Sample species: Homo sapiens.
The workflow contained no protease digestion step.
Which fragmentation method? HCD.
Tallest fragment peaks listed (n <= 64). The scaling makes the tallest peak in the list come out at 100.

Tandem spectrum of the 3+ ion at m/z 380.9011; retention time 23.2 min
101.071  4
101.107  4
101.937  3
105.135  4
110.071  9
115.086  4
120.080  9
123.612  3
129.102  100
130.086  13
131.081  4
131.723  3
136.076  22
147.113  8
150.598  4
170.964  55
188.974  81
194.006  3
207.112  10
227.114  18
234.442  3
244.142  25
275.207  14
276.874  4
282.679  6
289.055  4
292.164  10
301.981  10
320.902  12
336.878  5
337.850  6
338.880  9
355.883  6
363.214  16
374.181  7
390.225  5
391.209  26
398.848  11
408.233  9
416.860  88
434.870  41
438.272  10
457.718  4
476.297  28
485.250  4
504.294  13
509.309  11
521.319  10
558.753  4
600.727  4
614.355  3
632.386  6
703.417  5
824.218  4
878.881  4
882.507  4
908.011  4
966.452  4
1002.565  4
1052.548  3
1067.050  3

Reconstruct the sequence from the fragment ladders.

The neutral mass is 1139.681 Da for the 3+ precursor at m/z 380.9011.

Starting from water plus a proton (19.018), the y series reads from the C-terminus:
y1 147.113: +128.095 = K
y2 275.207: +128.094 = K
y3 438.272: +163.065 = Y
y4 509.309: +71.037 = A
Remainder from the last y ion to MH+: 631.38 = a gap, not read here

b ions, from the N-terminus, starting at a proton (1.007):
b2 244.142: +243.135 = possibly D + K, or R + S (order not shown)
b3 391.209: +147.067 = F
b4 504.294: +113.085 = L/I
b5 632.386: +128.092 = K
b6 703.417: +71.031 = A
Last b ion to whole peptide (MH+, less water): 419.26 = a gap, not read here

Combined: [243.135 Da]FLKAYKK. These steps give only the mass of each gap. Read L as L or I.

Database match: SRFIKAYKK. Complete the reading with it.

- SR: calculated 243.133, observed 243.135
The whole peptide comes to 1139.682 Da, against 1139.681 measured.

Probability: 0.99
Assigned peaks: imm. K = 101.107; imm. F = 120.080; y1-H2O = 129.102; y1-NH3 = 130.086; imm. Y = 136.076; y1 = 147.113; b2-NH3 = 227.114; b2 = 244.142; y2 = 275.207; a3 = 363.214; b3-NH3 = 374.181; b3 = 391.209; y3 = 438.272; a4 = 476.297; b4 = 504.294; y4 = 509.309; b5 = 632.386; b6 = 703.417